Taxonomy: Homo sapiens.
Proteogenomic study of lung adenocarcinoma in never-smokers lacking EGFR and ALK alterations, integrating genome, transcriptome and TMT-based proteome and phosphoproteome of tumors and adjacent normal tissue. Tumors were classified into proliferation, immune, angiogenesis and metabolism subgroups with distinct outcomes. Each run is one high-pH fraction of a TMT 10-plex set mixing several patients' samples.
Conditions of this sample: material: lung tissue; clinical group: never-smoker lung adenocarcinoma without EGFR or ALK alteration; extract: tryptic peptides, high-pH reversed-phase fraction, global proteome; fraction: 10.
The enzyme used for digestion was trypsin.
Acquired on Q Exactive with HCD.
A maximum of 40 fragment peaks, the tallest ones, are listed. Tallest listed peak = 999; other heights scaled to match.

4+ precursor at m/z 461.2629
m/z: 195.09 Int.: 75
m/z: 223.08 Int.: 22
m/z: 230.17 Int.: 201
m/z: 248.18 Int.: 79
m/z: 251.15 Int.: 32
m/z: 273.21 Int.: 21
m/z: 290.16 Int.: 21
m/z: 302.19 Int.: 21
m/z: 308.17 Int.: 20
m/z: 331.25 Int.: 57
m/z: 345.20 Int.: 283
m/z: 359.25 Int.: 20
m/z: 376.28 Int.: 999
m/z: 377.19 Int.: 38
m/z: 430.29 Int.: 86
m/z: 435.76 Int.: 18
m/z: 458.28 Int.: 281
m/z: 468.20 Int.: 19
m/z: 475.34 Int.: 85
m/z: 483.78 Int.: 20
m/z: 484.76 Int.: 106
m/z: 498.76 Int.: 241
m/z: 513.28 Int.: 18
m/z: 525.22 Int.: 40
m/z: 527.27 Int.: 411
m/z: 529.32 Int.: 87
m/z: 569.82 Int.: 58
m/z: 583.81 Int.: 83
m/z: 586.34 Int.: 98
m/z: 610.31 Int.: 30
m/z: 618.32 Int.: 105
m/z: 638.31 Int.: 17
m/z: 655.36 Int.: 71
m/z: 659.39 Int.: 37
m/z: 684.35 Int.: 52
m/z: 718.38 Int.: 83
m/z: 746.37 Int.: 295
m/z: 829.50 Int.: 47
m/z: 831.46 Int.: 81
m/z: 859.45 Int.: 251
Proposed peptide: (+229.16)-DLAGC(+57.02)IHGLSNVK(+229.16) (0.99)
Mods: a TMT 6/10/11-plex tag on the N-terminus, carbamidomethylation on C5 and a TMT 6/10/11-plex tag on K13 | Chemical formula: C74[13C]8H138N20[15N]2O23S | Calculated mass: 1841.0235 Da | Explained intensity: 87% | Cleavages seen: 11 of 12 | Taxon: Homo sapiens | Order not shown by the fragments: S10-N11
Peak labels:
m/z: 195.09 Int.: 75 internal HG
m/z: 223.08 Int.: 22 unknown
m/z: 230.17 Int.: 201 tag ion
m/z: 248.18 Int.: 79 unknown
m/z: 251.15 Int.: 32 internal IH
m/z: 273.21 Int.: 21 unknown
m/z: 290.16 Int.: 21 unknown
m/z: 302.19 Int.: 21 unknown
m/z: 308.17 Int.: 20 internal IHG
m/z: 331.25 Int.: 57 unknown
m/z: 345.20 Int.: 283 b1
m/z: 359.25 Int.: 20 y1-NH3
m/z: 376.28 Int.: 999 y1
m/z: 377.19 Int.: 38 unknown
m/z: 430.29 Int.: 86 a2
m/z: 435.76 Int.: 18 unknown
m/z: 458.28 Int.: 281 b2
m/z: 468.20 Int.: 19 internal GC(+57.02)IH
m/z: 475.34 Int.: 85 y2
m/z: 483.78 Int.: 20 y7-NH3++
m/z: 484.76 Int.: 106 unknown
m/z: 498.76 Int.: 241 b7++
m/z: 513.28 Int.: 18 unknown
m/z: 525.22 Int.: 40 unknown
m/z: 527.27 Int.: 411 b8++
m/z: 529.32 Int.: 87 b3
m/z: 569.82 Int.: 58 unknown
m/z: 583.81 Int.: 83 b9++
m/z: 586.34 Int.: 98 b4
m/z: 610.31 Int.: 30 unknown
m/z: 618.32 Int.: 105 b10-H2O++
m/z: 638.31 Int.: 17 unknown
m/z: 655.36 Int.: 71 unknown
m/z: 659.39 Int.: 37 y4-NH3
m/z: 684.35 Int.: 52 b11++
m/z: 718.38 Int.: 83 a5
m/z: 746.37 Int.: 295 b5
m/z: 829.50 Int.: 47 y6-NH3
m/z: 831.46 Int.: 81 a6
m/z: 859.45 Int.: 251 b6